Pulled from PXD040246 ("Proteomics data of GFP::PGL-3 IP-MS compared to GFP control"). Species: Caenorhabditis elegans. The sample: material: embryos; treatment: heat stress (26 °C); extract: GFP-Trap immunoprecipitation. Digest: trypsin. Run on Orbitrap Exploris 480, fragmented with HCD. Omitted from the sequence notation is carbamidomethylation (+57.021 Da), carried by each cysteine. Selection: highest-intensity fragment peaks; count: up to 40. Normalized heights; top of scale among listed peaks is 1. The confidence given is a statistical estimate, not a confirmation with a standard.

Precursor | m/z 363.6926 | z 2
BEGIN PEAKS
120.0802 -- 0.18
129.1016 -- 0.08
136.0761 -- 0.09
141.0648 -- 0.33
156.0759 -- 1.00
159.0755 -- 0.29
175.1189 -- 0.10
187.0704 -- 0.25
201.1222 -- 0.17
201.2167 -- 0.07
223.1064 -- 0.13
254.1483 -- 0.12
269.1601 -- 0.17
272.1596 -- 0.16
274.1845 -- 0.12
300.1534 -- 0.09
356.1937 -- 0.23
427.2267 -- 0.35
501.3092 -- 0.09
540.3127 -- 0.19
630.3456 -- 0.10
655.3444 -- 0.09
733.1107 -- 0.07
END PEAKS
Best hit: ADLASLH - high
Modifications: none
Error: -0.2 ppm
Cleavages seen: 6 of 6
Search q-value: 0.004
Neutral mass: 725.371 Da
Peptide ends: one end was not made by the enzyme
Identified fragments: 156.0759 [y1], 159.0755 [a2], 187.0704 [b2], 201.1222 [int(SL)], 269.1601 [y2], 272.1596 [a3], 300.1534 [b3], 356.1937 [y3], 427.2267 [y4], 540.3127 [y5], 655.3444 [y6]